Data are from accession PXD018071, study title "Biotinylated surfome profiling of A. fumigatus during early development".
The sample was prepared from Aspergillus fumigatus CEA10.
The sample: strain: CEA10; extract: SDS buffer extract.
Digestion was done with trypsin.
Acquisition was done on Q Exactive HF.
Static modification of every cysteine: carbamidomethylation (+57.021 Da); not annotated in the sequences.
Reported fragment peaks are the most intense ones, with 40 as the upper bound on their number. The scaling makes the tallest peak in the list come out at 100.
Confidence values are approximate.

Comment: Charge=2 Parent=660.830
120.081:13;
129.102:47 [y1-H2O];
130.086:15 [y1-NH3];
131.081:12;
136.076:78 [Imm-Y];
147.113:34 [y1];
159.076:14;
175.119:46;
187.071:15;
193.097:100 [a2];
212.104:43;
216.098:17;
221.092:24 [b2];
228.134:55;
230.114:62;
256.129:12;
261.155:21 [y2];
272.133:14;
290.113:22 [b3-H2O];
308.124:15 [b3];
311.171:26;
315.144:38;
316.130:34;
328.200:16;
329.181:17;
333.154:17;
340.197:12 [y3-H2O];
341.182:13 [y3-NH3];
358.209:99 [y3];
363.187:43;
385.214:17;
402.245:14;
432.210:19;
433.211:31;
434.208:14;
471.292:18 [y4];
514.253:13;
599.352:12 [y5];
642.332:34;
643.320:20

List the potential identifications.
GYSANTQQLPNK (99%)

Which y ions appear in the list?
y1, y2, y3, y4 and y5.

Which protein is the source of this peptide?
WD40 repeat protein poxJ (GLE2, A0A9P8STX4), residues 332 to 343.

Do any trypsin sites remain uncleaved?
None present.